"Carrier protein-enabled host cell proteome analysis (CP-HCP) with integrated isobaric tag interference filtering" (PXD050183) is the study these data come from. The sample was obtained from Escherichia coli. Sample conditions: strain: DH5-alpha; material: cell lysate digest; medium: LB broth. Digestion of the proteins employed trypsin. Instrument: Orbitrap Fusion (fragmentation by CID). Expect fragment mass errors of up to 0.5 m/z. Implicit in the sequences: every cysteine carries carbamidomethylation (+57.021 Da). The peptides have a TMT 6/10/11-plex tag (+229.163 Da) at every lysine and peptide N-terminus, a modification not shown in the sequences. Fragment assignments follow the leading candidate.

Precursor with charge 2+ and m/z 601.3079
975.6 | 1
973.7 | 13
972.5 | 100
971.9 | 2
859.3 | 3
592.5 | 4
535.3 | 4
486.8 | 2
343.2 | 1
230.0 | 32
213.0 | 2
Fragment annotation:
* 213.0 = y(2)-NH3
* 230.0 = y(2)
* 343.2 = y(3)
* 592.5 = precursor-H2O²⁺
* 859.3 = b(6)
* 972.5 = b(7)
* 973.7 = b(7) isotope
Rank 1: NQASNDLPN (90%)
Calculated mass: 1200.5938 Da
Mass error: +6.2 ppm
Intensity explained: 94%
Bonds covered: 2 of 8
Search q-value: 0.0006
Organism: Escherichia coli
Order not shown by the fragments: N1-D6, P8-N9